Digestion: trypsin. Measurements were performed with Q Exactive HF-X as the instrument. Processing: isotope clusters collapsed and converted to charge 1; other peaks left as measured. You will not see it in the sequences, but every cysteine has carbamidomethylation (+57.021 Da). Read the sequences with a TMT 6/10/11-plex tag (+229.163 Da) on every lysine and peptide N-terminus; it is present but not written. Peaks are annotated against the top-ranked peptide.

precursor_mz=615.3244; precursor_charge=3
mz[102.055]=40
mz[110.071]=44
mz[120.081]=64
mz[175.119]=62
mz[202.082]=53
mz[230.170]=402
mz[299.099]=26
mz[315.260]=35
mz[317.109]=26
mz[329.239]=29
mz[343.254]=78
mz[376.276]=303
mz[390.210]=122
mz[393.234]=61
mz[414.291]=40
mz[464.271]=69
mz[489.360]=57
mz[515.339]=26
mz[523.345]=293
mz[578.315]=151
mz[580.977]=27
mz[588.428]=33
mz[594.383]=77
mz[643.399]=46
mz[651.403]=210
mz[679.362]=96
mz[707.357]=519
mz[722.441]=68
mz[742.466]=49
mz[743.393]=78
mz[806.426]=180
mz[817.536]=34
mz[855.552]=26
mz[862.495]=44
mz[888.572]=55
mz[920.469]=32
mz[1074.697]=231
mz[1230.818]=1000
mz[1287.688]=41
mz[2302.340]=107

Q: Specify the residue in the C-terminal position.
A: Lysine, i.e. K.

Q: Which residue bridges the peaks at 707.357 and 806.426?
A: The interval measures 99.069 and matches valine (V), residue mass 99.068.

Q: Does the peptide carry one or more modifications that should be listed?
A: No, nothing to report.

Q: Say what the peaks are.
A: 707.357: b4; 230.170: intact tag; 376.276: y1; 523.345: y2; 651.403: y4; 806.426: b5; 578.315: b3; 679.362: a4; 594.383: y3; 464.271: b2; 722.441: y5; 120.081: imm(F); 393.234: b1; 202.082: int NS; 102.055: imm(E); 920.469: b6; 317.109: int NSD; 299.099: int NSD-H2O

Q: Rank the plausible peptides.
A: YANEVNSDAGAFK (very strong, 99%)

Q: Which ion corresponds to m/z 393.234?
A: m/z 393.234 is due to b1, that is, the first residue (Y), charge 1+.

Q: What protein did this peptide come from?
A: Signal recognition particle subunit SRP68 (SRP68, Q9UHB9), residues 492 to 504.

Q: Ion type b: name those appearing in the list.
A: b1, b2, b3, b4, b5 and b6.

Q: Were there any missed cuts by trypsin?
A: Zero.